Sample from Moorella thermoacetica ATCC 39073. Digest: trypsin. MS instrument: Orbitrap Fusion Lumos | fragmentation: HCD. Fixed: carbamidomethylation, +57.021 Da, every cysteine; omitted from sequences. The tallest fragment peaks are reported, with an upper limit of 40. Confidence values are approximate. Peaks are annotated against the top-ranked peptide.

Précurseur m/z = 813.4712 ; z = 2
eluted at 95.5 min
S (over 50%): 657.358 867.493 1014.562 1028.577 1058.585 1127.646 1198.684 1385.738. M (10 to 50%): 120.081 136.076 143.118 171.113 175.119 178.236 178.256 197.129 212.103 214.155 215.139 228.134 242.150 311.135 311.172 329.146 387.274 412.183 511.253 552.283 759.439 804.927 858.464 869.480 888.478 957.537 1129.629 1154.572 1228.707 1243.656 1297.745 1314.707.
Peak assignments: 657.358: y7, 867.493: y9 +PL, 1014.562: y10 +F, 1127.646: y11 +I, 171.113: b2 +GI, 759.439: b7, 143.118: a2, 242.150: int. AAV, 412.183: int. PGDAA, 511.253: int. PGDAAV, 120.081: F immonium
Suggested sequence: GIVQTIFPLPGDAAVK
Confidence: highly likely
Modifications: none
Elemental formula: C76H124N18O21
Mass error: +5.5 ppm
Bond coverage: 5 of 15
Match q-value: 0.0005
Measured neutral mass: 1624.928 Da
Order not shown by the fragments: G1-I2, V3-T5, P8-L9, P10-K16
Likely interfering peptide: EAQVAVAVEVAGDVIR, 2+, precursor 813.44. Ions: 175.119: y1, 329.146: b3, 387.274: y3, 858.464: y8, 957.537: y9, 1028.577: y10, 1198.684: y12, 1297.745: y13